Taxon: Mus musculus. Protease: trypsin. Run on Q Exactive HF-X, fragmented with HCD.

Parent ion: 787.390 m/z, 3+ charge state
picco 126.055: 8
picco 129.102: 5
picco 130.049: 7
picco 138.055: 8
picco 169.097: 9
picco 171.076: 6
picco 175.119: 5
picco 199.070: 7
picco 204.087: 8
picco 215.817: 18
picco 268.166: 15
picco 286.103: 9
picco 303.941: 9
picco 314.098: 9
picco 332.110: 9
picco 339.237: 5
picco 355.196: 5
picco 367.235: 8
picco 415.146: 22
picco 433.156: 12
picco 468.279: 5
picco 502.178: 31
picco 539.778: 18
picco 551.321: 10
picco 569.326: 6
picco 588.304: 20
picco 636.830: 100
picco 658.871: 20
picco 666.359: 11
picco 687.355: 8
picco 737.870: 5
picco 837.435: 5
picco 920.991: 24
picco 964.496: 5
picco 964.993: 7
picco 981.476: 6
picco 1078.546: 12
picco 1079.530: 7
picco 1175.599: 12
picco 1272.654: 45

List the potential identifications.
(+42.01)-SSDTSPAVVTTPPPPSMPHKER
ID confidence: high, 99%

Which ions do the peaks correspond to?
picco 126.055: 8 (none)
picco 129.102: 5 (none)
picco 130.049: 7 (b(1)+)
picco 138.055: 8 (none)
picco 169.097: 9 (internal-PA)
picco 171.076: 6 (none)
picco 175.119: 5 (y(1)+)
picco 199.070: 7 (b(2)-H2O+)
picco 204.087: 8 (none)
picco 215.817: 18 (none)
picco 268.166: 15 (internal-PAV)
picco 286.103: 9 (none)
picco 303.941: 9 (none)
picco 314.098: 9 (b(3)-H2O+)
picco 332.110: 9 (b(3)+)
picco 339.237: 5 (none)
picco 355.196: 5 (internal-SPAV)
picco 367.235: 8 (internal-PAVV)
picco 415.146: 22 (b(4)-H2O+)
picco 433.156: 12 (b(4)+)
picco 468.279: 5 (internal-PAVVT)
picco 502.178: 31 (b(5)-H2O+)
picco 539.778: 18 (y(9)++)
picco 551.321: 10 (none)
picco 569.326: 6 (internal-PAVVTT)
picco 588.304: 20 (y(10)++)
picco 636.830: 100 (y(11)++)
picco 658.871: 20 (none)
picco 666.359: 11 (y(5)+)
picco 687.355: 8 (y(12)++)
picco 737.870: 5 (y(13)++)
picco 837.435: 5 (none)
picco 920.991: 24 (y(17)++)
picco 964.496: 5 (y(18)++)
picco 964.993: 7 (y(18)++ 13C)
picco 981.476: 6 (none)
picco 1078.546: 12 (y(9)+)
picco 1079.530: 7 (none)
picco 1175.599: 12 (y(10)+)
picco 1272.654: 45 (y(11)+)

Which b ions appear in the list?
b1, b3 and b4.

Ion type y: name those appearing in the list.
y1, y5, y9, y10, y11, y12, y13, y17 and y18.

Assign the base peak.
You are looking at y(11)++ at m/z 636.830, which corresponds to the last 11 residues (PPPPSMPHKER), charge 2+.